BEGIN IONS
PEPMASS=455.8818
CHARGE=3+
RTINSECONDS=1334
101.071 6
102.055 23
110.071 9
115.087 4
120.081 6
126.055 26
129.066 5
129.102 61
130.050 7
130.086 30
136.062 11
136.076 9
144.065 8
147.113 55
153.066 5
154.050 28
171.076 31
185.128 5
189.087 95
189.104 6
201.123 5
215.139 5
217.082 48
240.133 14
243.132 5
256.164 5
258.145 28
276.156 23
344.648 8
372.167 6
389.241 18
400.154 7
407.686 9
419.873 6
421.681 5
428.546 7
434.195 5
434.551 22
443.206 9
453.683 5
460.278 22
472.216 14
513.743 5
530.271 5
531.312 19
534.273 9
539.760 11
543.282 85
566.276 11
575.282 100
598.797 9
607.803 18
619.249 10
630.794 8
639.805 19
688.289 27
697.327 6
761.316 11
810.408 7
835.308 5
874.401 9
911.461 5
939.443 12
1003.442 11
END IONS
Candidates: {"SEAREDM(+15.99)AALEK": "99%"}
Modified residues: oxidation on M7
Chemical formula: C54H92N16O23S
Error: -0.5 ppm
Cleavages seen: 9 of 11
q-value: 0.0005
Observed mass: 1364.624 Da
Residues whose order the peaks leave open: R4-D6
Peak identities: 102.06 -> imm E, 129.10 -> y1-H2O, 130.09 -> y1-NH3, 147.11 -> y1, 185.13 -> AL internal, 189.09 -> a2, 215.14 -> LE-CO internal, 217.08 -> b2, 243.13 -> LE internal, 256.16 -> AAL internal, 258.15 -> y2-H2O, 276.16 -> y2, 344.65 -> b6 2+, 389.24 -> y3, 434.55 -> precursor-CH4SO 3+, 453.68 -> b8 2+, 460.28 -> y4, 472.22 -> ARED internal, 531.31 -> y5, 539.76 -> y9 2+, 543.28 -> y10-CH4SO 2+, 566.28 -> y10-H2O 2+, 575.28 -> y10 2+, 607.80 -> y11-CH4SO 2+, 630.79 -> y11-H2O 2+, 639.81 -> y11 2+, 688.29 -> b6

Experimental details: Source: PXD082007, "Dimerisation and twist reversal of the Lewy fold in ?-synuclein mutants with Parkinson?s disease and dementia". Organism: Homo sapiens. Sample conditions: material: brain; extract: sarkosyl-insoluble fraction; method: label-free LC-MS/MS, Q Exactive Plus. The enzyme used for digestion was trypsin. MS2 fragmentation method: HCD.